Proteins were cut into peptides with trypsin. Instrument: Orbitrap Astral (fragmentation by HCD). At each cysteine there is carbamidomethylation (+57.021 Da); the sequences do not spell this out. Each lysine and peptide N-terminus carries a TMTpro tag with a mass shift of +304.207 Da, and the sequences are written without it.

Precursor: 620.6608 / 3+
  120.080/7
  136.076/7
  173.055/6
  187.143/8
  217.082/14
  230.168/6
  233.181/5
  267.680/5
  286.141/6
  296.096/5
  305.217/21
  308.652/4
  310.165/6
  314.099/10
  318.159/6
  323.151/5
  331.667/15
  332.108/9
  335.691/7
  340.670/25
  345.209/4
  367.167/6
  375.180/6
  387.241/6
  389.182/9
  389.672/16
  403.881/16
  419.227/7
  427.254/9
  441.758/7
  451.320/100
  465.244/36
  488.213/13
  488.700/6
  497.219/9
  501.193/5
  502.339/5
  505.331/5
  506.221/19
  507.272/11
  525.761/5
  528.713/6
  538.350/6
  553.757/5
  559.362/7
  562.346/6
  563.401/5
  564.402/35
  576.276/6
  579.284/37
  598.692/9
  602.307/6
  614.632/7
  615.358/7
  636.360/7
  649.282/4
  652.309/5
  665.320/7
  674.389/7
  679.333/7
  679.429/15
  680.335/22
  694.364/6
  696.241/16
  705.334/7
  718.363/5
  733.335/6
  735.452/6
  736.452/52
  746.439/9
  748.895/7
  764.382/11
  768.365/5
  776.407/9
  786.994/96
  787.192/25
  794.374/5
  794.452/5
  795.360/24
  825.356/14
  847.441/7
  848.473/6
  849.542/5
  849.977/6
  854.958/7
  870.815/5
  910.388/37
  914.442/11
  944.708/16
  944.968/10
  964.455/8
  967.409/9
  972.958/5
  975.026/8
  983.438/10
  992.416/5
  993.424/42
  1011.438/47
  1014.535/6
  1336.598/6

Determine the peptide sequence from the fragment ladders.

A precursor at m/z 620.6608 with charge 3+ means a neutral mass of 1858.961 Da.

y ladder as read from the C-terminus, with water plus a proton (19.018) as the base:
y1 451.320: +432.302 = K(+304.21)
y2 564.402: +113.082 = L/I
y3 679.429: +115.027 = D
y4 736.452: +57.023 = G
y5 849.542: +113.090 = L/I
Whole peptide (MH+) minus the last y ion: 1010.43 = a gap, left open

b ions read from the N-terminal end; the starting point is a proton (1.007):
b1 465.244: +464.237 = C(+57.02) with the terminal +304.21
b2 579.284: +114.040 = N
b3 680.335: +101.051 = T
b4 795.360: +115.025 = D
b5 910.388: +115.028 = D
b6 1011.438: +101.050 = T

CNTDDTIGDLK, calculated mass 1858.959 Da, is the peptide that was matched. These steps cannot tell L from I.

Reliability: firm, 99%
Peaks accounted for: int. IGD = 286.141, int. TDD-H2O = 314.099, int. TDD = 332.108, y1 = 451.320, b1 = 465.244, y2 = 564.402, b2 = 579.284, y3 = 679.429, b3 = 680.335, y4 = 736.452, b4 = 795.360, y5 = 849.542, b5 = 910.388, a6 = 983.438, b6-H2O = 993.424, b6 = 1011.438